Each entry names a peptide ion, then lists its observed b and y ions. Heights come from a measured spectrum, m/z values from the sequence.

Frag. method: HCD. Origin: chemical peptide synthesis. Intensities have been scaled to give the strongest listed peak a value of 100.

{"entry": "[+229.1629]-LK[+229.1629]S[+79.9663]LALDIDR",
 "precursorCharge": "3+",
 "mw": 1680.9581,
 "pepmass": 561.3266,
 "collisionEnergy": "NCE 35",
 "peaks": {"175.119": [100, "y1"],"290.146": [3, "y2"],"343.254": [18, "b1"],"350.760": [30, "b2(2+)"],"403.230": [71, "y3"],"434.259": [5, "b3(2+)"],"490.801": [4, "b4(2+)"],"518.257": [10, "y4"],"526.320": [19, "b5(2+)"],"582.862": [9, "b6(2+)"],"631.341": [12, "y5"],"640.375": [35, "b7(2+)"],"696.917": [7, "b8(2+)"],"702.378": [16, "y6"],"754.430": [18, "b9(2+)"],"815.462": [16, "y7"]}}

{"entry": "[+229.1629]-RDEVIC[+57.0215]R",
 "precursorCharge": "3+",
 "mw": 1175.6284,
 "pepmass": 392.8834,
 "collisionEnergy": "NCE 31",
 "peaks": {"175.119": [100, "y1"],"193.639": [8, "b1(2+)"],"224.620": [5, "y3(2+)"],"251.153": [39, "b2(2+)"],"315.674": [36, "b3(2+)"],"335.150": [25, "y2"],"421.750": [21, "b5(2+)"],"448.234": [46, "y3"],"501.766": [11, "b6(2+)"],"547.302": [26, "y4"],"676.345": [13, "y5"],"791.372": [7, "y6"]}}

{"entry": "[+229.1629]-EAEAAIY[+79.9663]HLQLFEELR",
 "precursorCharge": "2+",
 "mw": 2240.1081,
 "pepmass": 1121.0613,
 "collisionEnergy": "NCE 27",
 "peaks": {"175.119": [38, "y1"],"288.203": [65, "y2"],"359.213": [55, "b1"],"417.246": [32, "y3"],"430.250": [34, "b2"],"546.288": [28, "y4"],"559.292": [100, "b3"],"630.330": [91, "b4"],"654.315": [23, "b9(2+)"],"693.357": [36, "y5"],"701.367": [83, "b5"],"806.441": [34, "y6"],"814.451": [74, "b6"],"906.440": [13, "y14(2+)"],"934.499": [76, "y7"],"941.959": [30, "y15(2+)"],"1047.583": [31, "y8"],"1057.480": [41, "b7"],"1184.642": [42, "y9"],"1194.539": [22, "b8"],"1307.623": [29, "b9"],"1427.672": [34, "y10"],"1435.682": [17, "b10"],"1540.756": [35, "y11"],"1548.766": [23, "b11"],"1611.793": [32, "y12"],"1682.830": [37, "y13"],"1695.834": [14, "b12"],"1953.920": [11, "b14"]}}

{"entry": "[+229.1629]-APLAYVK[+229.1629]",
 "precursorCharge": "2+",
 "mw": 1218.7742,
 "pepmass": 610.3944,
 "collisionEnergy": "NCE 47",
 "peaks": {"301.207": [93, "b1"],"376.276": [100, "y1"],"398.260": [19, "b2"],"475.344": [37, "y2"],"511.344": [29, "b3"],"582.381": [31, "b4"],"638.407": [23, "y3"],"709.445": [25, "y4"],"745.445": [11, "b5"],"822.529": [7, "y5"],"919.581": [13, "y6"]}}

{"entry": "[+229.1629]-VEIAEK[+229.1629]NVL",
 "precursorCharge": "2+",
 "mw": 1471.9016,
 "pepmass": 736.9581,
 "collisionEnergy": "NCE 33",
 "peaks": {"231.170": [2, "y2"],"329.239": [36, "b1"],"458.281": [41, "b2"],"564.855": [29, "b6(2+)"],"571.365": [23, "b3"],"621.877": [74, "b7(2+)"],"642.402": [14, "b4"],"671.411": [100, "b8(2+)"],"702.471": [21, "y4"],"771.445": [20, "b5"],"831.514": [10, "y5"],"902.551": [21, "y6"],"1015.635": [16, "y7"],"1144.677": [25, "y8"]}}

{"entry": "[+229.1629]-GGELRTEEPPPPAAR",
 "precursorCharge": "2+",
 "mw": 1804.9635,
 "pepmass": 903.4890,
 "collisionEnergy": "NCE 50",
 "peaks": {"175.119": [64, "y1"],"246.156": [10, "y2"],"287.192": [18, "b1"],"317.193": [3, "y3"],"344.213": [20, "b2"],"414.246": [13, "y4"],"473.256": [100, "b3"],"486.769": [18, "b7(2+)"],"511.299": [23, "y5"],"551.291": [12, "b8(2+)"],"586.340": [32, "b4"],"599.817": [22, "b9(2+)"],"608.352": [22, "y6"],"648.343": [9, "b10(2+)"],"705.404": [34, "y7"],"742.441": [6, "b5"],"816.433": [5, "b14(2+)"],"834.447": [2, "y8"],"972.531": [8, "b7"],"1101.574": [5, "b8"]}}